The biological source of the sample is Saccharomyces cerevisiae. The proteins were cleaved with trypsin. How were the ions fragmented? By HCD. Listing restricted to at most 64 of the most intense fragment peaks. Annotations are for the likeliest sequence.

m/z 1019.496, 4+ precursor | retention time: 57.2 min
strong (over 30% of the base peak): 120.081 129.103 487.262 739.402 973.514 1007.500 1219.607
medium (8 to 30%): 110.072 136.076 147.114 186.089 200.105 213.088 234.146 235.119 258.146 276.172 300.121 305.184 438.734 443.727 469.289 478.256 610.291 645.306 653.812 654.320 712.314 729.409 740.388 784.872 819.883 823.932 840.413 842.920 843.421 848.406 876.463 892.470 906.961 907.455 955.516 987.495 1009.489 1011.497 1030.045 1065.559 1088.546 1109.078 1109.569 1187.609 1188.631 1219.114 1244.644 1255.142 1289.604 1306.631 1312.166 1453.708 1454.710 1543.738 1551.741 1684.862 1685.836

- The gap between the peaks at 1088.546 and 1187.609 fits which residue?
  The peaks are 99.063 apart, matching valine (V) with residue mass 99.068.

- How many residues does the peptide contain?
  Its length is 37 residues.

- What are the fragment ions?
  y1 +K 147.11, y2 +S 234.15, y3 +A 305.18, y7 739.40, y8 +H 876.46, y8²⁺ 438.73, y9 +P 973.51, y9²⁺ 487.26, y10 +D 1088.55, y11 +V 1187.61, y16²⁺ 842.92, y17²⁺ +K 906.96, y19²⁺ +VF 1030.05, y20²⁺ +A 1065.56, y21²⁺ +S 1109.08, y23²⁺ +GY 1219.11, b2 +AQ 200.11, b4 +IR 469.29, b6 +PY 729.41, b7 +Y 892.47, b8 +D 1007.50, b10²⁺ +PD 610.29, b11 +S 1306.63, b11²⁺ 653.81, b12 +F 1453.71, b14²⁺ +NA 819.88, b15²⁺ +G 848.41, b28²⁺ 1551.74, y1-H2O 129.10, y9-H2O 955.52, y9-H2O²⁺ 478.26, b11-NH3 1289.60, b11-NH3²⁺ 645.31, NA internal 186.09, DP internal 213.09, PH internal 235.12, SAV internal 258.15, FK internal 276.17, PDS internal 300.12, immonium H 110.07, immonium F 120.08, immonium Y 136.08, b11²⁺ M+1 654.32, y16²⁺ M+1 843.42, y23²⁺ M+1 1219.61, b12 M+1 1454.71

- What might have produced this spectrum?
  AQIRPYYDPDSFNAGYSAVFKPDEGVVDPHGYTIASK (firm, 99%)